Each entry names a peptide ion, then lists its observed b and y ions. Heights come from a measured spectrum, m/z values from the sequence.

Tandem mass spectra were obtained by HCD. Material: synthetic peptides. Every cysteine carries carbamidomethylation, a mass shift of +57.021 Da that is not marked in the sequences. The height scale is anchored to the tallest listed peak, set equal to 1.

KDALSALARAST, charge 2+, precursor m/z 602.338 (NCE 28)
120.066:0.04 (y1+)
207.098:0.02 (y2+)
244.129:0.31 (b2+)
315.166:0.16 (b3+)
428.250:0.23 (b4+)
434.236:0.09 (y4+)
463.775:0.07 (b9++)
499.293:0.09 (b10++)
505.273:0.22 (y5+)
515.282:0.09 (b5+)
542.809:0.21 (b11++)
586.320:0.11 (b6+)
618.357:0.27 (y6+)
689.394:0.35 (y7+)
699.404:0.08 (b7+)
770.441:0.04 (b8+)
776.426:1.00 (y8+)
889.510:0.27 (y9+)
926.542:0.01 (b9+)
960.547:0.41 (y10+)
997.579:0.01 (b10+)
1075.574:0.53 (y11+)

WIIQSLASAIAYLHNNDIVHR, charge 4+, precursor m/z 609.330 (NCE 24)
175.119:0.03 (y1+)
262.669:0.03 (y4++)
300.171:0.20 (b2+)
312.178:0.05 (y2+)
411.246:0.11 (y3+)
413.255:0.06 (b3+)
434.225:0.03 (y7++)
451.234:0.04 (y11+++)
488.928:0.15 (y12+++)
502.755:0.12 (y8++)
512.607:0.03 (y13+++)
524.330:0.04 (y4+)
541.313:0.04 (b4+)
541.618:0.12 (y14+++)
559.297:0.12 (y9++)
565.297:0.05 (y15+++)
628.345:0.13 (b5+)
640.828:0.42 (y10++)
674.689:0.03 (y18+++)
676.347:1.00 (y11++)
712.383:0.23 (y19+++)
732.889:0.69 (y12++)
741.429:0.08 (b6+)
768.408:0.25 (y13++)
811.924:0.64 (y14++)
847.442:0.39 (y15++)
867.443:0.04 (y7+)
899.499:0.04 (b8+)
903.984:0.05 (y16++)
947.500:0.33 (y17++)
955.992:0.03 (b17++)
970.536:0.07 (b9+)
1004.502:0.03 (y8+)
1011.529:0.04 (y18++)
1012.534:0.05 (b18++)

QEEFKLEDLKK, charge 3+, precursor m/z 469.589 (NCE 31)
147.113:1.00 (y1+)
194.650:0.26 (y3++)
252.163:0.10 (y4++)
258.108:0.10 (b2+)
275.208:0.26 (y2+)
373.226:0.22 (y6++)
388.292:0.31 (y3+)
437.274:0.30 (y7++)
503.319:0.43 (y4+)
510.808:0.70 (y8++)
575.329:0.28 (y9++)
630.827:0.30 (b10++)
632.361:0.58 (y5+)
639.851:0.19 (y10++)
745.445:0.50 (y6+)

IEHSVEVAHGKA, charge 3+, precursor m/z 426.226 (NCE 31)
206.619:0.40 (y4++)
218.150:0.33 (y2+)
242.137:0.17 (y5++)
243.134:0.19 (b2+)
275.171:0.69 (y3+)
380.193:0.38 (b3+)
412.230:1.00 (y4+)
467.225:0.23 (b4+)
483.267:0.61 (y5+)
517.773:0.25 (y10++)
566.293:0.17 (b5+)
582.336:0.17 (y6+)
695.336:0.43 (b6+)
711.378:0.40 (y7+)
897.479:0.35 (y9+)

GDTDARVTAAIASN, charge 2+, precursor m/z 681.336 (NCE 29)
133.061:0.68 (y1+)
220.093:0.84 (y2+)
291.130:0.33 (y3+)
404.214:0.07 (y4+)
444.215:0.06 (b9++)
479.733:0.38 (b10++)
536.275:0.16 (b11++)
571.794:0.07 (b12++)
615.310:0.06 (b13++)
616.269:0.06 (b6+)
715.337:0.06 (b7+)
816.385:0.09 (b8+)
887.422:0.20 (b9+)
958.459:1.00 (b10+)
1071.543:0.90 (b11+)
1142.580:0.71 (b12+)
1229.612:0.15 (b13+)

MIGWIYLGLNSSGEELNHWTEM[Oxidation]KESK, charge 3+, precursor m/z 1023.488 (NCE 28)
245.132:0.48 (b2+)
302.153:0.48 (b3+)
363.187:0.05 (y3+)
488.233:0.78 (b4+)
491.282:0.07 (y4+)
601.317:0.33 (b5+)
638.318:0.10 (y5+)
764.380:0.24 (b6+)
767.360:0.08 (y6+)
867.394:0.07 (y14++)
868.408:0.19 (y7+)
877.464:0.11 (b7+)
910.910:0.07 (y15++)
954.426:0.14 (y16++)
1011.447:0.31 (y17++)
1054.487:0.15 (y8+)
1067.989:0.16 (y18++)
1096.500:1.00 (y19++)
1153.042:0.41 (y20++)
1234.574:0.96 (y21++)
1291.116:0.41 (y22++)
1412.666:0.22 (y24++)

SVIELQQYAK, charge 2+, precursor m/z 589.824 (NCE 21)
147.113:0.09 (y1+)
187.108:0.44 (b2+)
218.150:0.08 (y2+)
300.192:0.21 (b3+)
319.169:0.01 (y5++)
375.711:0.01 (y6++)
381.213:0.07 (y3+)
429.234:0.15 (b4+)
440.232:0.01 (y7++)
496.774:1.00 (y8++)
509.272:0.09 (y4+)
542.318:0.07 (b5+)
546.308:0.02 (y9++)
637.330:0.18 (y5+)
670.377:0.03 (b6+)
750.414:0.21 (y6+)
798.436:0.02 (b7+)
879.457:0.32 (y7+)
961.499:0.02 (b8+)
992.541:0.32 (y8+)
1032.536:0.03 (b9+)
1091.609:0.01 (y9+)

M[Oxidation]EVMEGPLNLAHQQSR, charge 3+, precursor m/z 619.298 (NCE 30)
175.119:0.14 (y1+)
262.151:0.02 (y2+)
277.085:0.50 (b2+)
328.167:0.09 (y5++)
376.154:0.58 (b3+)
390.210:0.07 (y3+)
420.228:0.03 (y7++)
477.249:0.07 (y8++)
507.194:0.03 (b4+)
518.268:0.19 (y4+)
533.791:0.02 (y9++)
582.318:0.29 (y10++)
610.828:0.79 (y11++)
655.327:0.34 (y5+)
675.350:0.50 (y12++)
726.364:0.33 (y6+)
740.870:1.00 (y13++)
790.404:0.50 (y14++)
839.448:0.17 (y7+)
854.925:0.06 (y15++)
953.491:0.17 (y8+)
1163.628:0.03 (y10+)
1220.649:0.02 (y11+)
1349.692:0.03 (y12+)

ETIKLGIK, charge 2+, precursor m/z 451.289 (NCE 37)
147.113:1.00 (y1+)
231.098:0.18 (b2+)
260.197:0.17 (y2+)
279.702:0.04 (y5++)
317.218:0.66 (y3+)
336.244:0.06 (y6++)
344.182:0.02 (b3+)
386.768:0.10 (y7++)
430.302:0.88 (y4+)
472.277:0.01 (b4+)
558.397:0.80 (y5+)
585.361:0.03 (b5+)
642.382:0.08 (b6+)
671.481:0.31 (y6+)
755.466:0.01 (b7+)
772.529:0.07 (y7+)

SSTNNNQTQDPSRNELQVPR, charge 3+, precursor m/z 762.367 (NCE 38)
175.071:0.02 (b2+)
175.119:0.04 (y1+)
272.172:0.09 (y2+)
371.240:0.03 (y3+)
499.299:0.04 (y4+)
506.288:0.01 (y8++)
549.804:0.02 (y9++)
598.331:1.00 (y10++)
612.383:0.06 (y5+)
655.844:0.05 (y11++)
719.873:0.08 (y12++)
741.425:0.02 (y6+)
770.397:0.16 (y13++)
834.427:0.06 (y14++)
855.468:0.04 (y7+)
891.448:0.09 (y15++)
948.470:0.07 (y16++)
1005.491:0.03 (y17++)
1056.015:0.01 (y18++)

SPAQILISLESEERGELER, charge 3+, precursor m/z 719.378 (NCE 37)
175.119:0.40 (y1+)
185.092:0.41 (b2+)
256.129:0.26 (b3+)
304.162:0.04 (y2+)
380.209:0.07 (y6++)
384.188:0.34 (b4+)
417.246:0.13 (y3+)
444.730:0.13 (y7++)
497.272:0.10 (b5+)
546.288:0.02 (y4+)
552.768:0.22 (y9++)
603.310:0.11 (y5+)
610.356:0.03 (b6+)
617.289:0.04 (y10++)
673.831:0.10 (y11++)
717.347:0.50 (y12++)
759.411:0.03 (y6+)
773.889:0.65 (y13++)
830.431:1.00 (y14++)
886.973:0.67 (y15++)
888.453:0.08 (y7+)
951.002:0.30 (y16++)
986.521:0.34 (y17++)
1035.047:0.01 (y18++)
1104.528:0.02 (y9+)
1233.571:0.02 (y10+)
1546.771:0.01 (y13+)